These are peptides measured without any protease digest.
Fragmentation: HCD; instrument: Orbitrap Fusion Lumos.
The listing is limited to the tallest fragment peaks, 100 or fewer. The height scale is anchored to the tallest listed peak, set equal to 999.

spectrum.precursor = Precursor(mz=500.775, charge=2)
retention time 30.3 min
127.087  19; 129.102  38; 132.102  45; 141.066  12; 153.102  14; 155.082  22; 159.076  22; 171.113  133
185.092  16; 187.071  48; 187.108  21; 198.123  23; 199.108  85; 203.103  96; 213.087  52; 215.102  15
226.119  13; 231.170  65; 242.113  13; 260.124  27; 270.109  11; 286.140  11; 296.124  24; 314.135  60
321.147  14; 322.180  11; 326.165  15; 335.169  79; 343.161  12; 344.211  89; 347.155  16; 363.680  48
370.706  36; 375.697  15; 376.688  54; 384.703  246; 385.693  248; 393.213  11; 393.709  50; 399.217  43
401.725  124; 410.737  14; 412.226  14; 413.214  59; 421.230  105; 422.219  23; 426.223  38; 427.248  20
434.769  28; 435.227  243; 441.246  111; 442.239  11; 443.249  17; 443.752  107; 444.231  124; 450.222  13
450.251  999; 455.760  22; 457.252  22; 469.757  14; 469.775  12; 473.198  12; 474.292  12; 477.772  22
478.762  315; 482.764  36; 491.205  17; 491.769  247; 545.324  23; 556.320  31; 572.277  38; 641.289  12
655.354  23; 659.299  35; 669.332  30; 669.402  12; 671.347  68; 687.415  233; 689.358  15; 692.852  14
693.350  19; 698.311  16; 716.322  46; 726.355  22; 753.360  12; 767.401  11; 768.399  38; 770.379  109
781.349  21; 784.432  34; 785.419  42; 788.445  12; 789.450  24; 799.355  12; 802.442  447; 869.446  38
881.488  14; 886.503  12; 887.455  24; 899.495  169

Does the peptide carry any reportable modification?
Nope.

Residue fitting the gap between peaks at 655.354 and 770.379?
Gap 115.025: aspartate (D), residue mass 115.027.

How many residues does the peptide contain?
Number of residues: 9.

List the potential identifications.
TPDGRKDVL, probability 99%

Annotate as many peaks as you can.
450.251 y8 2+, 802.442 y7, 385.693 b7 2+, 491.769 p-H2O 2+, 435.227 b8 2+, 687.415 y6, 899.495 y8, 171.113 a2, 401.725 y7 2+, 441.246 y8-H2O 2+, 770.379 b7, 344.211 y6 2+, 199.108 b2, 231.170 y2, 314.135 b3, 376.688 b7-H2O 2+, 213.087 internal-PD, 132.102 y1, 785.419 y7-NH3, 869.446 b8, 426.223 b8-H2O 2+, 784.432 y7-H2O, 669.332 internal-PDGRKD, 296.124 b3-H2O, 655.354 b6, 457.252 internal-DGRK, 187.108 internal-DV-CO, 185.092 internal-PD-CO, 215.102 internal-DV, 881.488 y8-H2O, 474.292 y4, 753.360 b7-NH3, 669.402 y6-H2O, 270.109 internal-PDG, 286.140 a3, 393.213 y7-NH3 2+

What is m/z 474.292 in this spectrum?
For m/z 474.292, the assignment is y4: the last 4 residues (KDVL), charge 1+.

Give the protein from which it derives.
Glycerol-3-phosphate acyltransferase 1, mitochondrial (GPAM, Q9HCL2), residues 283 to 291.